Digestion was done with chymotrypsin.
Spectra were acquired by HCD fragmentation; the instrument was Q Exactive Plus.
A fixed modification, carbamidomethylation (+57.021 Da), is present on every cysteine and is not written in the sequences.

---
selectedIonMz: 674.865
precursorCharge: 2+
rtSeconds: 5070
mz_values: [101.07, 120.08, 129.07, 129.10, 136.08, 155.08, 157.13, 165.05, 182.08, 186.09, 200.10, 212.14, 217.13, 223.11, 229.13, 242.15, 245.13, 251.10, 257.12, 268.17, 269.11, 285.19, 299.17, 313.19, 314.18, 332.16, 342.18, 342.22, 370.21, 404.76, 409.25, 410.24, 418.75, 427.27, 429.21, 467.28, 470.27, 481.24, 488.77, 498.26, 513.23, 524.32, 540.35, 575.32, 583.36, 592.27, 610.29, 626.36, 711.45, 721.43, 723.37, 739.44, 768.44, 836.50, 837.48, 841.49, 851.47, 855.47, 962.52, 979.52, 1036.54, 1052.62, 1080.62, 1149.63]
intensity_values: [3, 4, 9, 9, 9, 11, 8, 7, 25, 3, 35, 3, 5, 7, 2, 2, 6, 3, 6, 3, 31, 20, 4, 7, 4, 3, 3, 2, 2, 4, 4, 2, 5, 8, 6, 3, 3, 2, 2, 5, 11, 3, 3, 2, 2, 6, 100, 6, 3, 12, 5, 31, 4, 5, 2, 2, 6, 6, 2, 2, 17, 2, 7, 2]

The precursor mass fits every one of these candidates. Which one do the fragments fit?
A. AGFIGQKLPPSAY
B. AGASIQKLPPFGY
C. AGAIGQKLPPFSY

C (AGAIGQKLPPFSY). The b and y ion matches total 2 for A, 5 for B and 20 for C.

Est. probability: 99%
Marked peaks:
610.29 → y5
200.10 → b3
269.11 → y2
739.44 → b8
182.08 → y1
285.19 → a4
1036.54 → y9
721.43 → b8-H2O
513.23 → y4
129.07 → b2
136.08 → imm. Y
427.27 → IGQK internal
313.19 → b4
1080.62 → b11
626.36 → b7
851.47 → y7
245.13 → PF internal
429.21 → PPFS internal
592.27 → y5-H2O
217.13 → PF-CO internal
836.50 → b9
418.75 → b9^2
498.26 → b6
723.37 → y6
314.18 → GQK internal
299.17 → IGQ internal
120.08 → imm. F
332.16 → PFS internal
251.10 → y2-H2O
711.45 → a8
342.18 → PPF internal
101.07 → a2
186.09 → GQ internal
467.28 → b10^2
470.27 → a6
342.22 → a5
1052.62 → a11
370.21 → b5
481.24 → b6-NH3
410.24 → b9-NH3^2
979.52 → y8
1149.63 → y10
242.15 → GAI internal